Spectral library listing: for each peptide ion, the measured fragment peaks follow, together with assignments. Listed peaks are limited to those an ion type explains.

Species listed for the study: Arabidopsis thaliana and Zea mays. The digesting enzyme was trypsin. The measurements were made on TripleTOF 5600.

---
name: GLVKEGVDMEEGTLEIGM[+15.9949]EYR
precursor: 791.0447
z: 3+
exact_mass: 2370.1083
mzs: [175.120,243.136,288.117,338.179,607.279,614.247,654.268,671.299,683.405,721.371,784.366,785.393,798.455,895.394,913.409,929.498,962.499,1026.500,1058.526,1120.571,1187.599,1327.604]
intensities: [19,19,16,49,51,24,16,79,24,29,79,50,59,24,100,40,49,34,44,24,20,19]
ion: ["y1","internal-LE","internal-EGT","y2","y5-64","y4","y5-17","y5","b7","b14-17^2","y6","precursor-17^3","b8","y7-18","y7","b9","y8-64","y8","b10","y10-64","b11","b13-18"]
Certainty: near certain, 99%

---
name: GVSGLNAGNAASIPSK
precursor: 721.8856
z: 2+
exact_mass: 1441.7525
mzs: [129.107,157.104,234.150,313.192,331.193,386.243,414.233,444.285,511.264,528.290,531.313,599.318,602.349,635.309,844.431,915.506,1012.519,1029.554,1286.678]
intensities: [22,12,35,22,100,20,15,15,21,15,25,18,15,17,19,54,14,62,12]
ion: ["a2","b2","y2","y3-18","y3","a5","b5","y4","b6-17","b6","y5","b7","y6","y14-17^2","y9","y10","y11-17","y11","y14"]
Certainty: near certain, 99%

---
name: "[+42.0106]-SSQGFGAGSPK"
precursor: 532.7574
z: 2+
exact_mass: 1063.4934
mzs: [199.077,244.170,327.131,331.200,384.152,388.215,402.158,442.244,459.259,516.278,549.234,663.339,720.370,831.403,848.446,918.447]
intensities: [13,25,12,10,12,9,16,9,9,33,12,19,100,11,14,14]
ion: ["b2-18","y2","b3-18","y3","b4-18","y4","b4","y5-17","y5","y6","b5","y7","y8","y9-17","y9","y10-17"]
Certainty: near certain, 99%

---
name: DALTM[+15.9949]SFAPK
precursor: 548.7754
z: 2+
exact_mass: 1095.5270
mzs: [147.118,159.078,187.078,226.159,244.172,300.164,315.207,696.331,797.390,846.493,892.484,910.437]
intensities: [29,25,37,25,54,37,37,41,100,43,41,29]
ion: ["y1","a2","b2","y2-18","y2","b3","y3","y6","y7","y8-64","y8-18","y8"]
Certainty: near certain, 99%